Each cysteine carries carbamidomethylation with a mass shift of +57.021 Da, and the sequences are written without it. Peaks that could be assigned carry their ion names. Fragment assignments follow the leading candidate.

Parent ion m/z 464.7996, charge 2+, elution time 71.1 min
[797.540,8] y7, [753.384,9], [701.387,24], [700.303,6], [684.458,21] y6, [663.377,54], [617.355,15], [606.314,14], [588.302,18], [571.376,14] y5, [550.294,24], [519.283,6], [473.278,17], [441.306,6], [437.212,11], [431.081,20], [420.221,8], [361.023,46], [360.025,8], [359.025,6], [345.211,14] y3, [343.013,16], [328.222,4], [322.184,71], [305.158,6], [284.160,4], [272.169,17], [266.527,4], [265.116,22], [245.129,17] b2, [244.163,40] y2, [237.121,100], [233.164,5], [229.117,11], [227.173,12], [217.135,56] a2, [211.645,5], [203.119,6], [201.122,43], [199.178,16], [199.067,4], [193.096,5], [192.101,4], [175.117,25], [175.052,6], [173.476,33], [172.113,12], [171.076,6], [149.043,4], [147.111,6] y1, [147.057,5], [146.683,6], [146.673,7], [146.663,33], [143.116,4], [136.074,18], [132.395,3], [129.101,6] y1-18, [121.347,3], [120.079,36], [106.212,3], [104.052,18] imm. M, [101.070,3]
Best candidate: MLLLITPK
Confidence: 0.99
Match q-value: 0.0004 | Species: Labeo rohita | Neutral mass: 927.585 Da | Order not fixed by the main ion series: none

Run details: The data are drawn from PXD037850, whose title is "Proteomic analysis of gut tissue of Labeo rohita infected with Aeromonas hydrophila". Derived from Labeo rohita. Conditions of this sample: material: intestine tissue; treatment: vehicle (PBS injection); time: 48 hours post infection. enzyme=trypsin. Precursors were fragmented using HCD; instrument: Orbitrap Fusion.